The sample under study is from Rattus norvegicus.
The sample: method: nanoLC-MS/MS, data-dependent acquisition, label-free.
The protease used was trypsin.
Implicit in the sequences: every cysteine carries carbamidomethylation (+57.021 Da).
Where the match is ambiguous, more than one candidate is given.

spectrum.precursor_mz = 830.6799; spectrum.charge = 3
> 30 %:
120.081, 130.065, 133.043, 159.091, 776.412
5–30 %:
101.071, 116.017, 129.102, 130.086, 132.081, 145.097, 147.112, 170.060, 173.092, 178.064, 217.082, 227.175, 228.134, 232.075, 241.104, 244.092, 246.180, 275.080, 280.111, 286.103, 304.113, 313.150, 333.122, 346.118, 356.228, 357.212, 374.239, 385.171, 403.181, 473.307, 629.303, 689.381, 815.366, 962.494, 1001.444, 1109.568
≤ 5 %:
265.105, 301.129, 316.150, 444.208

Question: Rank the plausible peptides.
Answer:
1. TACANWNENCCFWSSEVQVK	99%

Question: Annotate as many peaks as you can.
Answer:
- 101.071: imm Q
- 120.081: imm F
- 129.102: y1-H2O
- 130.086: y1-NH3
- 133.043: imm C(cam)
- 145.097: a2
- 147.112: y1
- 159.091: imm W
- 173.092: b2
- 217.082: int SE
- 228.134: int VQ
- 232.075: int AC
- 244.092: int NE
- 246.180: y2
- 275.080: int NC
- 286.103: int SSE-H2O
- 301.129: int NW
- 304.113: int SSE
- 316.150: int SEV
- 333.122: b3
- 346.118: int CAN
- 356.228: y3-H2O
- 357.212: y3-NH3
- 374.239: y3
- 403.181: int SSEV
- 444.208: int SEVQ
- 473.307: y4
- 689.381: y6
- 776.412: y7
- 962.494: y8
- 1109.568: y9

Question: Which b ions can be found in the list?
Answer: b2 and b3.

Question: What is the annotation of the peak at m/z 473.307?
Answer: The peak at m/z 473.307 is assigned to y4, which represents the last 4 residues (VQVK), charge 1+.

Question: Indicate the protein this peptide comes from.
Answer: Pancreatic secretory granule membrane major glycoprotein GP2 (Gp2, P19218), residues 129 to 148 (shared; other genes: 1).

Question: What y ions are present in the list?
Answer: y1, y2, y3, y4, y6, y7, y8 and y9.